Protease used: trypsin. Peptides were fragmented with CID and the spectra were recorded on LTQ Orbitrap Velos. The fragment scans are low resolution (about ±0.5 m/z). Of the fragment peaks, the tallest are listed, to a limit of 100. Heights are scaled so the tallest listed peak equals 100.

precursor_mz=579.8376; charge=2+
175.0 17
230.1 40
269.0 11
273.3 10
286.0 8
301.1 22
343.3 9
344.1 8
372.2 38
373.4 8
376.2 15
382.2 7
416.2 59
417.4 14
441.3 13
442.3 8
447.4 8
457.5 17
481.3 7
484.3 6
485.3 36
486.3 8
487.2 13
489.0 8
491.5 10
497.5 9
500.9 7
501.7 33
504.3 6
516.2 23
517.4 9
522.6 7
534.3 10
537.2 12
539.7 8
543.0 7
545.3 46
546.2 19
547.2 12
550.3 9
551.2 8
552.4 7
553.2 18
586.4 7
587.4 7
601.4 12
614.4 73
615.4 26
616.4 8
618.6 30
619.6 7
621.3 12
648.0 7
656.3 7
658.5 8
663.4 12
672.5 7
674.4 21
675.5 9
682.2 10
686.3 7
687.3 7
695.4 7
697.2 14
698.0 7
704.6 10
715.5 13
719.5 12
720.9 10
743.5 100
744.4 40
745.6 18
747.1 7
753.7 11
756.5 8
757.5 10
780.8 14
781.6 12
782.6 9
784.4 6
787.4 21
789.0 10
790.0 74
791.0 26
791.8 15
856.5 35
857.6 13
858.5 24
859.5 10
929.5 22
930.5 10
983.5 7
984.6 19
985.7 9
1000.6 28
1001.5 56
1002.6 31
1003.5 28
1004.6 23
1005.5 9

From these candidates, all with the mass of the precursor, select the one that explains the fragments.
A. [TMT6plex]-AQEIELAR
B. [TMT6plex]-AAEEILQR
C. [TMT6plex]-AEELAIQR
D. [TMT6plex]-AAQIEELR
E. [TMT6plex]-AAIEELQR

Result: E, [TMT6plex]-AAIEELQR. Series b and y, matched ions: 5 for A, 11 for B, 9 for C, 9 for D and 14 for E.

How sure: very high
Fragment matches: y1 175.0, y4 2+ or a1 273.3, b1 301.1, b2 372.2, b2 13C 373.4, y3 416.2, y3 13C 417.4, b3 485.3, b3 13C 486.3, y4 545.3, y4 13C 546.2, a4 586.4, b4 614.4, b4 13C 615.4, y5-H2O 656.3, y5 674.4, y5 13C 675.5, b5 743.5, b5 13C 744.4, y6 787.4, b6 856.5, b6 13C 857.6, y7 858.5, y7 13C 859.5, b7 984.6, b7 13C 985.7